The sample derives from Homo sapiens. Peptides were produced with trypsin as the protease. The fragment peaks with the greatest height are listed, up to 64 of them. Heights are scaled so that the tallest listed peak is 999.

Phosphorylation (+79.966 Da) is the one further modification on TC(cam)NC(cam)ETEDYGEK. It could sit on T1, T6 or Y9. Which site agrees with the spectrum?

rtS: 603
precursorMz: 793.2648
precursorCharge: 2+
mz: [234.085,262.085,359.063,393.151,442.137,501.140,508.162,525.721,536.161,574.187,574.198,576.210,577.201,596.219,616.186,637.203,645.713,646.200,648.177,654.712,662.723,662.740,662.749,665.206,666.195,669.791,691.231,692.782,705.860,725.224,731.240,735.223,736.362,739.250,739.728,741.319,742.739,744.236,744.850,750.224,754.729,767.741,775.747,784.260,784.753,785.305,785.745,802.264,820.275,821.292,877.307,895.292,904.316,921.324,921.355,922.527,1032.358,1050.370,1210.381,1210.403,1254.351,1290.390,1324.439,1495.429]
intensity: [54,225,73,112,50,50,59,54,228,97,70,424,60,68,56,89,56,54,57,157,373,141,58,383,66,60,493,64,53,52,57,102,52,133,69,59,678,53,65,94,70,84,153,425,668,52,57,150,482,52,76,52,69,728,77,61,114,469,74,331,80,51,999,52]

Take y4 at 576.210, y5 at 691.231 and y6 at 820.275: this evidence fits Y9 and not T6. The evidence from y11^2 at 742.739, y7 at 921.324 and y10 at 1324.439 fits Y9 and not T1. Assigned site Y9: TC(cam)NC(cam)ETEDY(ph)GEK.

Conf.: high
Matched peaks: 1324.439 y10, 921.324 y7, 742.739 y11^2, 784.753 precursor-17^2, 691.231 y5, 820.275 y6, 1050.370 y8, 784.260 precursor-18^2, 576.210 y4, 665.206 b5, 662.723 y10^2, 1210.403 y9, 536.161 b4, 262.085 b2, 802.264 y6-18, 1032.358 y8-18, 637.203 a5, 359.063 internal DY(ph), 508.162 a4, 648.177 b5-17, 895.292 b7